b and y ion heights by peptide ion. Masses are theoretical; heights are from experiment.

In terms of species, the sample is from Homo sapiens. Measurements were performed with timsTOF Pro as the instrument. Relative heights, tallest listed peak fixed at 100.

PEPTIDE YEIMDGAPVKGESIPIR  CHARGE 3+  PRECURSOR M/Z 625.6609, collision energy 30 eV
293.113	63	b2+
385.256	20	y3+
406.197	62	b3+
450.269	63	y8++
498.340	22	y4+
548.330	100	y10++
583.848	36	y11++
585.372	36	y5+
612.359	55	y12++
669.872	64	y13++
735.393	21	y14++
771.436	37	y7+
791.935	82	y15++
856.456	18	y16++
899.531	20	y8+
998.599	23	y9+
1095.652	18	y10+
1166.689	29	y11+
1469.778	8	y14+

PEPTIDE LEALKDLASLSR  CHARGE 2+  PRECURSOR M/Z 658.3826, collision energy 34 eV
243.134	21	b2+
314.171	68	b3+
375.235	45	y3+
533.304	89	y5+
646.388	72	y6+
670.377	87	b6+
761.415	47	y7+
889.510	72	y8+
1002.594	62	y9+
1073.631	100	y10+

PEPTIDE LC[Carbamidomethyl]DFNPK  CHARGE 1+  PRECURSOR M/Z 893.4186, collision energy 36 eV
274.122	52	b2+
389.149	37	b3+
505.277	51	y4+
536.217	64	b4+
620.304	100	y5+
780.334	41	y6+

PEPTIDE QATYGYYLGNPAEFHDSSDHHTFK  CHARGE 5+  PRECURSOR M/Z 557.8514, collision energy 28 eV
521.235	77	b5+
605.765	58	y10++
669.347	100	y5+
684.299	63	b6+
743.821	98	y12++
779.339	65	y13++
847.362	43	b7+
884.887	51	y15++
1073.465	32	y9+